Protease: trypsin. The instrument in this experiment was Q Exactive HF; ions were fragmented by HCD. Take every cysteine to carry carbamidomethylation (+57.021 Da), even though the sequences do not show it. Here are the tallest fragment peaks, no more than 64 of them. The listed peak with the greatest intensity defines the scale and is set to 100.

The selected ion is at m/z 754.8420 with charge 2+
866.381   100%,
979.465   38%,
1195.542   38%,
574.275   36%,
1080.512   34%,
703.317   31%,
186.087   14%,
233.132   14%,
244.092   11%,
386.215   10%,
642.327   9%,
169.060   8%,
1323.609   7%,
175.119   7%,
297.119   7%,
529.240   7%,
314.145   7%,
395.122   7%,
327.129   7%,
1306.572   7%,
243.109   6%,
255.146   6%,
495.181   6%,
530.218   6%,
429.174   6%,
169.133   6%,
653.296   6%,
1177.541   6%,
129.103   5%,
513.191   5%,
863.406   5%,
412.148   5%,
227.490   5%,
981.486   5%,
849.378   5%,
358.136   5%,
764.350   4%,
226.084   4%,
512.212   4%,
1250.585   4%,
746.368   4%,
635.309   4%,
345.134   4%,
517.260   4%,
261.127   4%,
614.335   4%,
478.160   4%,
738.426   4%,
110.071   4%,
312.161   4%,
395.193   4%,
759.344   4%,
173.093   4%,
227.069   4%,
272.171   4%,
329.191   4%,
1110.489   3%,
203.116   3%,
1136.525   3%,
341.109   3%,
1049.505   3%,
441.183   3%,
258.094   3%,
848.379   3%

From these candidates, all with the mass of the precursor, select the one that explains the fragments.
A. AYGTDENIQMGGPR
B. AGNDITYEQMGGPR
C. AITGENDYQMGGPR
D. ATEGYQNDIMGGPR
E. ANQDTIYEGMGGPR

Best fit: E
Count of matched b and y ions: 5 for A, 7 for B, 5 for C, 6 for D and 16 for E.

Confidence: 0.99
Peaks accounted for:
175.12	y1 +R
272.17	y2 +P
329.19	y3 +G
386.22	y4 +G
517.26	y5 +M
574.28	y6 +G
703.32	y7 +E
866.38	y8 +Y
979.47	y9 +I
1080.51	y10 +T
1195.54	y11 +D
1323.61	y12 +Q
186.09	b2 +AN
314.15	b3 +Q
429.17	b4 +D
530.22	b5 +T
255.15	y2-NH3
312.16	y3-NH3
848.38	y8-H2O
1177.54	y11-H2O
1306.57	y12-NH3
653.30	y12-H2O++
169.06	b2-NH3
297.12	b3-NH3
412.15	b4-NH3
512.21	b5-H2O
513.19	b5-NH3
243.11	internal-NQ
244.09	internal-QD
358.14	internal-NQD